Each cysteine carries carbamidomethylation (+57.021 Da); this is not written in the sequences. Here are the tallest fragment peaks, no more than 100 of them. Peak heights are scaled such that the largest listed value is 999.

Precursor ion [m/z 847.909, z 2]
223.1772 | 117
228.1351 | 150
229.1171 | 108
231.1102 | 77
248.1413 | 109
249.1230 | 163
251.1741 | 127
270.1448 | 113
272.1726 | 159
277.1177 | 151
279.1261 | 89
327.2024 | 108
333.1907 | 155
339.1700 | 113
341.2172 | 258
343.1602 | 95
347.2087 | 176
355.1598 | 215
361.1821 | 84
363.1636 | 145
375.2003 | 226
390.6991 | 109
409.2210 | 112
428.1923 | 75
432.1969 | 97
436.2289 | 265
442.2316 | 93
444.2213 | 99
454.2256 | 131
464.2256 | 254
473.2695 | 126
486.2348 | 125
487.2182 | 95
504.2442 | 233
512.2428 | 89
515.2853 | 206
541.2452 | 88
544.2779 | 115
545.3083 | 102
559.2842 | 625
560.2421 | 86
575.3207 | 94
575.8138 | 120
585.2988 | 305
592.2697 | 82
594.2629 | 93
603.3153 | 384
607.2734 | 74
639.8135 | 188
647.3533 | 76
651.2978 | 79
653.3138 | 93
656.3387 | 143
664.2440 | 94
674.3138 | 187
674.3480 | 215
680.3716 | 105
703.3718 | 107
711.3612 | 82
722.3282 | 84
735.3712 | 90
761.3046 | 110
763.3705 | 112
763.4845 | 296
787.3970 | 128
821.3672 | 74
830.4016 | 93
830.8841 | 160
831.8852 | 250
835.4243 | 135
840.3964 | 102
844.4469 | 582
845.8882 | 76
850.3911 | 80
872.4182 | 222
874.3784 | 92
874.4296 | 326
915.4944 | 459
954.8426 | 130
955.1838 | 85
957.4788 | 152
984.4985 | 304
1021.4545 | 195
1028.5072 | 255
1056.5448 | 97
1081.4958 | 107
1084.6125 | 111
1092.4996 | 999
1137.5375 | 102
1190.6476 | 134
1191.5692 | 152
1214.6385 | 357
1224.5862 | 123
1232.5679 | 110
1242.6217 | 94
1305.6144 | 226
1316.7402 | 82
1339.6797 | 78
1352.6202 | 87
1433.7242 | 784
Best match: EFLNVAM[Oxidation]SIDPEWK, probability 0.50; or EFINVAM[Oxidation]SIDPEWK, probability 0.50
Mass alone cannot separate the I and L versions.
Precursor neutral mass: 1693.803 Da
Ions assigned under the best match:
- 249.12: a2
- 277.12: b2
- 327.20: int. LNV
- 333.19: y2
- 375.20: int. FLN
- 444.22: y3-H2O
- 486.23: b4-H2O
- 487.22: b4-NH3
- 504.24: b4
- 559.28: y4
- 575.32: a5
- 585.30: b5-H2O
- 603.32: b5
- 653.31: y11++
- 656.34: b6-H2O
- 674.31: y5
- 674.35: b6
- 787.40: y6
- 874.43: y7
- 1021.45: y8
- 1028.51: y9-CH4SO
- 1092.50: y9
- 1191.57: y10
- 1305.61: y11

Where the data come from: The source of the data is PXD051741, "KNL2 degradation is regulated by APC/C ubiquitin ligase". Sampled organism(s): Arabidopsis thaliana. The sample: extract: IgG bead affinity purification, in-gel tryptic digest. Proteolysis was carried out with trypsin. The instrument in this experiment was maXis.